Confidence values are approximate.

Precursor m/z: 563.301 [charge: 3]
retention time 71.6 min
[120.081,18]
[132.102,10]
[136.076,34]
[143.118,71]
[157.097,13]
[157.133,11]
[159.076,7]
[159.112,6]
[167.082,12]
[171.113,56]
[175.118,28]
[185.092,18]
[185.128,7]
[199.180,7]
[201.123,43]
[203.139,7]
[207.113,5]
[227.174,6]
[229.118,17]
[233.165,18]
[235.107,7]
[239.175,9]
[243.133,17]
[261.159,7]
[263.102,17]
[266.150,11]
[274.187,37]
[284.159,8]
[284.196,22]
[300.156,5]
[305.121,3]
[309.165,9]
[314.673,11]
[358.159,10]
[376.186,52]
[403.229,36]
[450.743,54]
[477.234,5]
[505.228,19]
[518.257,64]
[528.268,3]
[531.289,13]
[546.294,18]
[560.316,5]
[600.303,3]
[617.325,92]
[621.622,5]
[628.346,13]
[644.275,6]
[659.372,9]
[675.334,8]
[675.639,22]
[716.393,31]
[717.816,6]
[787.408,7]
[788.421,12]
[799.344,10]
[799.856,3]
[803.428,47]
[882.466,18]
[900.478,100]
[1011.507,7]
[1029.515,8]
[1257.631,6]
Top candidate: AVIFDLEPSVVDEVR (firm)
Mods: none
Molecular formula: C76H122N18O25
Intensity explained: 82%
Bond coverage: 13 of 14
Species: Psylliodes chrysocephalus
Observed mass: 1686.881 Da
Peaks accounted for: 120.081 = imm. F | 143.118 = a2 | 157.097 = int(PS-CO) | 167.082 = int(PS-H2O) | 171.113 = b2 | 175.118 = y1 | 185.092 = int(PS) | 201.123 = int(DL-CO) | 229.118 = int(DL) | 233.165 = int(IF-CO) | 235.107 = int(FD-CO) | 243.133 = int(LE) | 261.159 = int(IF) | 263.102 = int(FD) | 266.150 = int(PSV-H2O) | 274.187 = y2 | 284.159 = int(PSV) | 284.196 = b3 | 300.156 = y5-H2O²⁺ | 309.165 = y5²⁺ | 358.159 = int(DLE) | 376.186 = int(IFD) | 403.229 = y3 | 450.743 = y8²⁺ | 505.228 = int(FDLE) | 518.257 = y4 | 546.294 = b5 | 600.303 = y5-NH3 | 617.325 = y5 | 659.372 = b6 | 716.393 = y6 | 788.421 = b7 | 803.428 = y7 | 882.466 = y8-H2O | 900.478 = y8 | 1011.507 = y9-H2O | 1029.515 = y9 | 1257.631 = y11

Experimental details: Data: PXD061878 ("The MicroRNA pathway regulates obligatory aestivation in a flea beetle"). The origin of the sample is Psylliodes chrysocephalus. Recorded for this sample: material: whole body, adult females (pool of 4). Enzyme: trypsin. Mass spectrometer Q Exactive, fragmentation HCD.